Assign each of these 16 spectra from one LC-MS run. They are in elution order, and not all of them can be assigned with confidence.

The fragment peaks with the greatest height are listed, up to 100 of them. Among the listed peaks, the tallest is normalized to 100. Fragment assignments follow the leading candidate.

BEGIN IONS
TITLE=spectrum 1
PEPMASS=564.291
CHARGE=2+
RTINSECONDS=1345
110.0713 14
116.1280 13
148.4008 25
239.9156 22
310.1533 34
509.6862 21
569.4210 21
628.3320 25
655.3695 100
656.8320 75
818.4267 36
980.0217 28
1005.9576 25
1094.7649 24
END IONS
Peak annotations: 110.0713 = immonium H | 310.1533 = b3 | 655.3695 = y5 | 818.4267 = y6
First choice: ATHYPFVHR [likely]

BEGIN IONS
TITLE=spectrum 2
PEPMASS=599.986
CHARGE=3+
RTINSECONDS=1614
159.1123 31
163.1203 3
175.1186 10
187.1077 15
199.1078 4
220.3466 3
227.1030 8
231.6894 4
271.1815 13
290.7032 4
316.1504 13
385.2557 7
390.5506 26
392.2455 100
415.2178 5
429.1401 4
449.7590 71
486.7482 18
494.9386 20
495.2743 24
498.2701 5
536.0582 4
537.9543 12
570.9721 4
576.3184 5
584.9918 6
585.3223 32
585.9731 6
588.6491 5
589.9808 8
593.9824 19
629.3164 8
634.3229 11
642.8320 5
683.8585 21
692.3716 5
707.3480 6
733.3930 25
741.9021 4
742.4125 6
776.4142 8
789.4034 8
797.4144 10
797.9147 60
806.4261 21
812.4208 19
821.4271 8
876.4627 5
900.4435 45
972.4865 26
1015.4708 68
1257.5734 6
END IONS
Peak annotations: 159.1123 = a2 | 175.1186 = y1 | 187.1077 = b2 | 271.1815 = y4^2 | 316.1504 = b3 | 385.2557 = y3 | 392.2455 = y6^2 | 415.2178 = b4 | 449.7590 = y7^2 | 494.9386 = y12^3 | 495.2743 = y12^3+i | 498.2701 = y8-H2O^2 | 537.9543 = y13^3 | 570.9721 = y14^3 | 576.3184 = y9-H2O^2 | 585.3223 = y9^2 | 593.9824 = p-H2O^3 | 629.3164 = b6 | 634.3229 = y10-NH3^2 | 642.8320 = y10^2 | 683.8585 = y11-NH3^2 | 692.3716 = y11^2 | 707.3480 = b12^2 | 733.3930 = y12-NH3^2 | 741.9021 = y12^2 | 797.4144 = y13-H2O^2 | 797.9147 = y13-NH3^2 | 806.4261 = y13^2 | 812.4208 = b14^2 | 900.4435 = b8 | 1015.4708 = b9
First choice: SVQ(+0.98)VVDRDDLERPLR [confident]
Bonds covered: 11 of 14

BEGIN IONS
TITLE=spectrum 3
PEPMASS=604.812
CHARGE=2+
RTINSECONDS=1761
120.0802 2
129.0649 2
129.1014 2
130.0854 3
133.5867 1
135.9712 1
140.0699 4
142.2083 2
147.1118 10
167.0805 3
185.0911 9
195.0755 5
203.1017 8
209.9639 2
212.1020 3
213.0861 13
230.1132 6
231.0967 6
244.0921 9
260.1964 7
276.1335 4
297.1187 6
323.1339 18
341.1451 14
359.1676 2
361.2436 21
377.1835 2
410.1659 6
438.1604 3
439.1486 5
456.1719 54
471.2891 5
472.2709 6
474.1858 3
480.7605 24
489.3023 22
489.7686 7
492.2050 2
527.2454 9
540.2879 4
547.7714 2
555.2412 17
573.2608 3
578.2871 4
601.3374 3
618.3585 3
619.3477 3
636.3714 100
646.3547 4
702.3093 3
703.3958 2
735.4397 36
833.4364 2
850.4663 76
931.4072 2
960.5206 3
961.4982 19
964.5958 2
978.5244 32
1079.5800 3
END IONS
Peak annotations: 120.0802 = immonium F | 129.1014 = y1-H2O | 130.0854 = y1-NH3 | 147.1118 = y1 | 203.1017 = a2 | 212.1020 = int. TQ-H2O | 213.0861 = b2-H2O | 230.1132 = int. TQ | 231.0967 = b2 | 244.0921 = int. QD | 260.1964 = y2 | 276.1335 = int. FQ | 341.1451 = b3-H2O | 361.2436 = y3 | 377.1835 = int. FQT | 456.1719 = b4-H2O | 471.2891 = y4-H2O | 472.2709 = y4-NH3 | 474.1858 = b4 | 480.7605 = y8-H2O^2 | 489.3023 = y4 | 489.7686 = y8^2 | 540.2879 = y9^2 | 555.2412 = b5-H2O | 618.3585 = y5-H2O | 619.3477 = y5-NH3 | 636.3714 = y5 | 702.3093 = b6-H2O | 735.4397 = y6 | 833.4364 = y7-NH3 | 850.4663 = y7 | 931.4072 = b8-H2O | 960.5206 = y8-H2O | 961.4982 = y8-NH3 | 978.5244 = y8 | 1079.5800 = y9
First choice: Q(+0.98)TQDVFQTLK [confident]
Bonds covered: 9 of 9

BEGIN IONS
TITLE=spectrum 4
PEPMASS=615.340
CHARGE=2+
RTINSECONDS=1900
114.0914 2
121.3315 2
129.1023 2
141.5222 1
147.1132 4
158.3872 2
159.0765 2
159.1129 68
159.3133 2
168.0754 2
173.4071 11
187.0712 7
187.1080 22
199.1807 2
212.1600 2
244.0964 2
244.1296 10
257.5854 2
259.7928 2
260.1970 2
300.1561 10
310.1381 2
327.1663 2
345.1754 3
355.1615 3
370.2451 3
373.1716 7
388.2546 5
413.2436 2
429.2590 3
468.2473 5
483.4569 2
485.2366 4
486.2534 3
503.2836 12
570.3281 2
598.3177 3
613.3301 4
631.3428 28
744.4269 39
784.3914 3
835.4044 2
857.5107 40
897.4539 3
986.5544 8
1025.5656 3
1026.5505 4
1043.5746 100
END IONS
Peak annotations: 129.1023 = y1-H2O | 147.1132 = y1 | 159.0765 = int. GE-CO | 159.1129 = a2 | 187.0712 = int. GE | 187.1080 = b2 | 244.1296 = b3 | 260.1970 = y2 | 300.1561 = int. GEL | 345.1754 = a4 | 355.1615 = b4-H2O | 370.2451 = y3-H2O | 373.1716 = b4 | 388.2546 = y3 | 413.2436 = int. GELI | 429.2590 = y7^2 | 468.2473 = b5-H2O | 485.2366 = int. IQN(+0.98)Q | 486.2534 = b5 | 503.2836 = y4 | 631.3428 = y5 | 744.4269 = y6 | 857.5107 = y7 | 986.5544 = y8 | 1025.5656 = y9-H2O | 1026.5505 = y9-NH3 | 1043.5746 = y9
First choice: SVGELIQN(+0.98)QLK [confident]
Bonds covered: 9 of 10

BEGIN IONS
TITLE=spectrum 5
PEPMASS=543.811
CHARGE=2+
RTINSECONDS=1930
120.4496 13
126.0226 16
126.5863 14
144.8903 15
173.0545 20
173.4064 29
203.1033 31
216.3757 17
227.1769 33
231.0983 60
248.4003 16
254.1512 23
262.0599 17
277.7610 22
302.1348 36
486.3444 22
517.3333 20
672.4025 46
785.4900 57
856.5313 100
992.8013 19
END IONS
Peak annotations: 203.1033 = a2 | 231.0983 = b2 | 302.1348 = b3 | 486.3444 = y4 | 672.4025 = y6 | 785.4900 = y7 | 856.5313 = y8
First choice: TEALADVLVR [probable]
Bonds covered: 4 of 9

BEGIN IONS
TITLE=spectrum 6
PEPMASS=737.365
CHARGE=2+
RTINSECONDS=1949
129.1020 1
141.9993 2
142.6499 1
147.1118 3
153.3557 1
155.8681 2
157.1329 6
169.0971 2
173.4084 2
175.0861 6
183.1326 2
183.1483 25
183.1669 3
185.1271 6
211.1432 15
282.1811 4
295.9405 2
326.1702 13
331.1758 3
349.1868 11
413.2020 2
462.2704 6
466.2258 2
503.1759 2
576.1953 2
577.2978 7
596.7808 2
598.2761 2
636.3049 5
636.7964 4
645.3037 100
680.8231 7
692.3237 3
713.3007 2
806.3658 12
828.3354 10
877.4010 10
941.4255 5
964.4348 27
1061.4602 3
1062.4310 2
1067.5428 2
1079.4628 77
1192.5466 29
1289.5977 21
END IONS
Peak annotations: 129.1020 = y1-H2O | 147.1118 = y1 | 157.1329 = a2 | 169.0971 = int. AP | 183.1483 = int. PL-CO | 185.1271 = b2 | 211.1432 = int. PL | 282.1811 = b3 | 326.1702 = int. PLD | 331.1758 = y2-H2O | 349.1868 = y2 | 413.2020 = int. PLDS | 462.2704 = y3 | 577.2978 = y4 | 596.7808 = y10^2 | 636.7964 = y11-NH3^2 | 645.3037 = y11^2 | 680.8231 = y12^2 | 692.3237 = y5 | 806.3658 = y6 | 877.4010 = y7 | 964.4348 = y8 | 1061.4602 = y9-H2O | 1062.4310 = y9-NH3 | 1079.4628 = y9 | 1192.5466 = y10 | 1289.5977 = y11
First choice: IAPLDSANDDIW(+15.99)K [probable]
Bonds covered: 12 of 12

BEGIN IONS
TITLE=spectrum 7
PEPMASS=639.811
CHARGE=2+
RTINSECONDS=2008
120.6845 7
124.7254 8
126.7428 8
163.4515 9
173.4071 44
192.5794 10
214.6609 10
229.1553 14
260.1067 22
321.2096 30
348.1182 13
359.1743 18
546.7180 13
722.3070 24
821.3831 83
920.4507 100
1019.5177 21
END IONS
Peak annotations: 260.1067 = b3 | 348.1182 = int. EW(+31.99) | 359.1743 = b4 | 722.3070 = y5 | 821.3831 = y6 | 920.4507 = y7 | 1019.5177 = y8
First choice: GAMVVVEW(+31.99)AER [unlikely]

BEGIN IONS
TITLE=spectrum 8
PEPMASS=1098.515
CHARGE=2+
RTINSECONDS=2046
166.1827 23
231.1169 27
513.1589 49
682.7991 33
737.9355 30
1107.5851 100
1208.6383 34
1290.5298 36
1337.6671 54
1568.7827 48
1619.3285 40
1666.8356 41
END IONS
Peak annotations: 231.1169 = int. VM | 513.1589 = b6-NH3 | 1107.5851 = y10 | 1208.6383 = y11 | 1337.6671 = y12 | 1666.8356 = y15
First choice: DNDGGAVMVETPEGPQPVEVR [possible]

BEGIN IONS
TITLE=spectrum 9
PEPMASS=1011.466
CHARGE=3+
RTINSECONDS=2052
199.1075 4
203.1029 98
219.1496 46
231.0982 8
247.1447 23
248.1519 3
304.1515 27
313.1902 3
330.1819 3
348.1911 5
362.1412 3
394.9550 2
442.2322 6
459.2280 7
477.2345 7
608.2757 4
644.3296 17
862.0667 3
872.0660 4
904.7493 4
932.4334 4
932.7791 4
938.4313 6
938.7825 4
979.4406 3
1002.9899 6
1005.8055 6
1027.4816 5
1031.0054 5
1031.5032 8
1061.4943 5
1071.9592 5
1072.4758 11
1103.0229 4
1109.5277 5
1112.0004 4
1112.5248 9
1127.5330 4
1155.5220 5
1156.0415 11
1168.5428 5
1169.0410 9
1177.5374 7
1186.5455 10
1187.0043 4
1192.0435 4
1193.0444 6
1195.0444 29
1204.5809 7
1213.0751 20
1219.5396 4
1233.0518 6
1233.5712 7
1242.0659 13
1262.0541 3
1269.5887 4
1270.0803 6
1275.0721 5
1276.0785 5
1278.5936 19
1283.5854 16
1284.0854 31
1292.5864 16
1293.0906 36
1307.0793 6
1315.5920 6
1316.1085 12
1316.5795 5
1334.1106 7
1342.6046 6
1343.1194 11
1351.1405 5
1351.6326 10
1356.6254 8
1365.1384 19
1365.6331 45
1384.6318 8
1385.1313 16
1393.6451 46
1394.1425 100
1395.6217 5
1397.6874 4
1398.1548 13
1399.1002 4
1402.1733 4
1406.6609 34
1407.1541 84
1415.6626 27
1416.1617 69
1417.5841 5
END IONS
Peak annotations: 199.1075 = int. TP | 203.1029 = y2 | 219.1496 = a2 | 231.0982 = int. TE | 247.1447 = b2 | 304.1515 = y3 | 330.1819 = b3-H2O | 348.1911 = b3 | 362.1412 = int. TEM | 442.2322 = y5-H2O | 459.2280 = b4-H2O | 477.2345 = b4 | 608.2757 = b5 | 644.3296 = y7 | 979.4406 = y10 | 1005.8055 = p-NH3^3 | 1027.4816 = b18^2 | 1031.0054 = y20^2 | 1031.5032 = y20^2+i | 1112.5248 = y21^2 | 1156.0415 = y22^2 | 1186.5455 = b21-NH3^2 | 1195.0444 = b21^2 | 1213.0751 = y23^2 | 1269.5887 = y24-H2O^2 | 1270.0803 = y24-NH3^2 | 1278.5936 = y24^2 | 1307.0793 = b24-NH3^2 | 1315.5920 = b24^2 | 1334.1106 = y25-H2O^2 | 1343.1194 = y25^2 | 1356.6254 = b25-NH3^2 | 1365.1384 = b25^2 | 1365.6331 = b25^2+i | 1384.6318 = y26-H2O^2 | 1385.1313 = y26-NH3^2 | 1393.6451 = y26^2 | 1394.1425 = y26^2+i | 1406.6609 = b26-H2O^2 | 1407.1541 = b26-NH3^2 | 1415.6626 = b26^2 | 1416.1617 = b26^2+i
First choice: FVTEMNSYAQSLGLHHTHYGDPSGVTPS [probable]
Bonds covered: 12 of 27

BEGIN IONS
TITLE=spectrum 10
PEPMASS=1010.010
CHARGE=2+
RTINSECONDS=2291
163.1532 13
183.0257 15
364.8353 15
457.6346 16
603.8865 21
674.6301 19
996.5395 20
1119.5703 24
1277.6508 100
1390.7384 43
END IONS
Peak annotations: 1119.5703 = y11 | 1277.6508 = y13 | 1390.7384 = y14
First choice: SGAN(+0.98)ANLIGTSASLN(+0.98)GVFAPR [unlikely]; else SGANAN(+0.98)LIGTSASLN(+0.98)GVFAPR [unlikely]

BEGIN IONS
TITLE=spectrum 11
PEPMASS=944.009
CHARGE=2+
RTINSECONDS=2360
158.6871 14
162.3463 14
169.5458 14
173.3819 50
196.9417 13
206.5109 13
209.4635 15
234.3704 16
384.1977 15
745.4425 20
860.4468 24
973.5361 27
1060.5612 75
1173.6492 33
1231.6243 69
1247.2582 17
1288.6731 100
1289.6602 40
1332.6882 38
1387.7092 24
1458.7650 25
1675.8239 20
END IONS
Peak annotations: 860.4468 = y7 | 973.5361 = y8 | 1060.5612 = y9 | 1173.6492 = y10 | 1288.6731 = y11 | 1458.7650 = y13
First choice: IVSEAVDLSLDQ(+0.98)TLLNR [possible]; else IVSEAVDLSLDQTLLN(+0.98)R [unlikely]

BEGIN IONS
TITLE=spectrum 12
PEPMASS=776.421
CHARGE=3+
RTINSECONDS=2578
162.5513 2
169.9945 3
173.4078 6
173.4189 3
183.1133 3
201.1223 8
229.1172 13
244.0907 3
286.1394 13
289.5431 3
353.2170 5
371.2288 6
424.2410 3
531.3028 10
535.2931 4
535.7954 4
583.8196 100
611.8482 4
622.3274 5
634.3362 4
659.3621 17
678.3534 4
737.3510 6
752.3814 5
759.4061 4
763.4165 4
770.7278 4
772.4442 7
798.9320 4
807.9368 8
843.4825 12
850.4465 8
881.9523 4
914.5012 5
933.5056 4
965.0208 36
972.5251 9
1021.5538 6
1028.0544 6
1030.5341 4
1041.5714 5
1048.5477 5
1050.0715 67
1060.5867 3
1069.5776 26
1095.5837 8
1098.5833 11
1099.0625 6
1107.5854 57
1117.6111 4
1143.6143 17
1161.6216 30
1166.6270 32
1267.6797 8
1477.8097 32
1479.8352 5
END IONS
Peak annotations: 201.1223 = a2 | 229.1172 = b2 | 286.1394 = b3 | 531.3028 = y4 | 535.2931 = y9^2 | 535.7954 = y9^2+i | 583.8196 = y10^2 | 634.3362 = y11^2 | 659.3621 = y5 | 772.4442 = y6 | 798.9320 = y14-H2O^2 | 807.9368 = y14^2 | 843.4825 = y7 | 850.4465 = b8 | 914.5012 = y16^2 | 965.0208 = y17^2 | 972.5251 = y8 | 1021.5538 = y18^2 | 1050.0715 = y19^2 | 1060.5867 = b10 | 1069.5776 = y9 | 1098.5833 = y20-H2O^2 | 1099.0625 = y20-NH3^2 | 1107.5854 = y20^2 | 1143.6143 = b11-H2O | 1161.6216 = b11 | 1166.6270 = y10 | 1267.6797 = y11 | 1477.8097 = y13
First choice: IDGLTNVHPLTPPEAIQGWLR [confident]
Bonds covered: 15 of 20

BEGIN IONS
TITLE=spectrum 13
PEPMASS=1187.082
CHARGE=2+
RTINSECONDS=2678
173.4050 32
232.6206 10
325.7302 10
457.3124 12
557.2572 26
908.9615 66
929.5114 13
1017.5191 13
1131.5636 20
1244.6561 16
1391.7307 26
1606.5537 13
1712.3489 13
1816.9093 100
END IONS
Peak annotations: 557.2572 = b6 | 908.9615 = y17^2 | 929.5114 = y9 | 1131.5636 = y11 | 1244.6561 = y12 | 1391.7307 = y13 | 1816.9093 = y17
First choice: GDLDGVPEQAFLN(+0.98)SGGIEDVLAR [unlikely]

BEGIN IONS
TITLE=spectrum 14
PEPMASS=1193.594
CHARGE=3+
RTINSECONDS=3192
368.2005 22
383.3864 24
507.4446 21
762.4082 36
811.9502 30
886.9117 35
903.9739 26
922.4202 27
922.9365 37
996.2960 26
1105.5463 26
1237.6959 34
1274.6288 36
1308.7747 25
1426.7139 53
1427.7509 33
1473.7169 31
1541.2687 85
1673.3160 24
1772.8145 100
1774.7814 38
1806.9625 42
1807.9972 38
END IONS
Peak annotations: 762.4082 = b14^2 | 886.9117 = y15^2 | 903.9739 = b17^2 | 922.4202 = y16^2 | 1426.7139 = b13 | 1473.7169 = y12 | 1772.8145 = y15 | 1806.9625 = b17
First choice: NVDGLPSTRPIEFPVIAPSDAENMFDLLTYEK [possible]

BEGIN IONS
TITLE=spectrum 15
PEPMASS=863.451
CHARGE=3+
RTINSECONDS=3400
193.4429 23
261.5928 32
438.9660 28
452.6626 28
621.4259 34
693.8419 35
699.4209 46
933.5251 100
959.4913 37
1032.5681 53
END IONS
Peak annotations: 699.4209 = y6 | 933.5251 = y8 | 1032.5681 = y9
First choice: DQSPTLSAAAMEALAVVAYLQPVSR [possible]

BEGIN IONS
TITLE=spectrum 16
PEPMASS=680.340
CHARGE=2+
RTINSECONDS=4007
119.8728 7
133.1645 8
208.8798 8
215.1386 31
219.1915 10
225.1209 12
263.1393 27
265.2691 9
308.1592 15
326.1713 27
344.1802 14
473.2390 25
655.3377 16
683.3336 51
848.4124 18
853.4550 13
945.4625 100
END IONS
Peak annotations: 215.1386 = a2 | 225.1209 = b2-H2O | 263.1393 = y2 | 326.1713 = b3-H2O | 344.1802 = b3 | 473.2390 = y8^2 | 683.3336 = int. PPFGHF | 848.4124 = y7 | 945.4625 = y8
First choice: ELTAPPFGHFPF [probable]
Bonds covered: 4 of 11

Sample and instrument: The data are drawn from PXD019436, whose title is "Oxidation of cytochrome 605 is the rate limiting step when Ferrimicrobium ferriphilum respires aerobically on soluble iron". The sample was prepared from Ferrimicrobium acidiphilum DSM 19497. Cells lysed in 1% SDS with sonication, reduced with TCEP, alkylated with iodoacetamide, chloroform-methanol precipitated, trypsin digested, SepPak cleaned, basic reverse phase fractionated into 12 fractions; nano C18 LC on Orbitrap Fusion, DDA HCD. Sample details: strain: DSM 19497; material: cells. The protease used was trypsin. Run on Orbitrap Fusion, fragmented with HCD.